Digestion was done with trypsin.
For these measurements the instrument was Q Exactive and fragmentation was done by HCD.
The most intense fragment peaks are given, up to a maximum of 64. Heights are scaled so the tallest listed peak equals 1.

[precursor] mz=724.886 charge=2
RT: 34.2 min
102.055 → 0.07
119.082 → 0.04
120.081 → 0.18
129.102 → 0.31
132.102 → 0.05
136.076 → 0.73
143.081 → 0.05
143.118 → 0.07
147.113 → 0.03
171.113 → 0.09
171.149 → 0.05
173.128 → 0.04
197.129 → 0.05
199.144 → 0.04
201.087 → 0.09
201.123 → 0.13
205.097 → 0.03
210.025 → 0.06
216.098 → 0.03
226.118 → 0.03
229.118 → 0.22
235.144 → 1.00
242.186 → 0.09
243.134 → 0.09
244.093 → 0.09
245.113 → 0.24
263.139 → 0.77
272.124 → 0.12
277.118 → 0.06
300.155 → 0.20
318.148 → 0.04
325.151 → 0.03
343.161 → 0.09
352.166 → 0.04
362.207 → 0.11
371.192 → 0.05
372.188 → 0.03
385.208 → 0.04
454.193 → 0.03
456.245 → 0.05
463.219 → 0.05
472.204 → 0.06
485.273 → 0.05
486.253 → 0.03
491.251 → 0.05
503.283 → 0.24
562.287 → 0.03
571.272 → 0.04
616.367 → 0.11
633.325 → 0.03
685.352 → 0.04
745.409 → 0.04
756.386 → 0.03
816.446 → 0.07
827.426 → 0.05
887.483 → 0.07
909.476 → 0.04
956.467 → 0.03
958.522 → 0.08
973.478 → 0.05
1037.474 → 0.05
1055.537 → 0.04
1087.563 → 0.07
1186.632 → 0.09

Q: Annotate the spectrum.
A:
132.102: y1
503.283: y4
616.367: y5
745.409: y6
816.446: y7
887.483: y8
958.522: y9
1087.563: y10
1186.632: y11
263.139: b2
362.207: b3
491.251: b4
562.287: b5
633.325: b6
243.134: y2-18
485.273: y4-18
486.253: y4-17
235.144: a2
143.081: int. AA
171.149: int. VV-28
199.144: int. VV
201.087: int. EA
201.123: int. VE-28
216.098: int. NE-28
229.118: int. VE
242.186: int. IK
244.093: int. NE
272.124: int. EAA
300.155: int. VEA
343.161: int. EAAA
371.192: int. VEAA
372.188: int. KNE
385.208: int. AAEI
102.055: imm(E)
136.076: imm(Y)

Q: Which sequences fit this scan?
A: YVVEAAAEIKNEI (0.99)